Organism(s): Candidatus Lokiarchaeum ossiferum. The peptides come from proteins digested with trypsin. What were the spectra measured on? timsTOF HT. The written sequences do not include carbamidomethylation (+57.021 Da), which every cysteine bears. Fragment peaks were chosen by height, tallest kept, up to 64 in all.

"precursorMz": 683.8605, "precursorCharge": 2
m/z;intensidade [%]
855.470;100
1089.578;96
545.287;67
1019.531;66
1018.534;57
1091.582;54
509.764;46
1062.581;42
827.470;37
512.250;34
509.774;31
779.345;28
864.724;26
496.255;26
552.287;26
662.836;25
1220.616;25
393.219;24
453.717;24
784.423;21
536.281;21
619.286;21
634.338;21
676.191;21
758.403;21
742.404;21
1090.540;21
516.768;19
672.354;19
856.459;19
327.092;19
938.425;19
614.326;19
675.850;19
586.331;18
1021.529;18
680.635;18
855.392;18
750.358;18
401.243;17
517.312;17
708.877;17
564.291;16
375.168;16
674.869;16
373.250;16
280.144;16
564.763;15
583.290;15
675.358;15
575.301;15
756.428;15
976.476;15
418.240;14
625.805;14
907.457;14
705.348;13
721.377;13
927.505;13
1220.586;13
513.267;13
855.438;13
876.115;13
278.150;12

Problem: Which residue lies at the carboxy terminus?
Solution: The residue is lysine (K).

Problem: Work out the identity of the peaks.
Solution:
y2	278.150
y4	512.250
y5	583.290
y11^2+	634.338
b5	614.326
b7	784.423
b8	855.470
b9	1018.534
b9^2+	509.774
b10	1089.578
b10^2+	545.287
b11	1220.616
y11-NH3^2+	625.805
b10-H2O^2+	536.281
a5	586.331
a8	827.470
prec-H2O^2+	674.869
prec-NH3^2+	675.358
b9 isotope	1019.531

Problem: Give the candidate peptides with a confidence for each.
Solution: VTRQEGLAYAMK
ID confidence: 0.99
Not ruled out: nothing close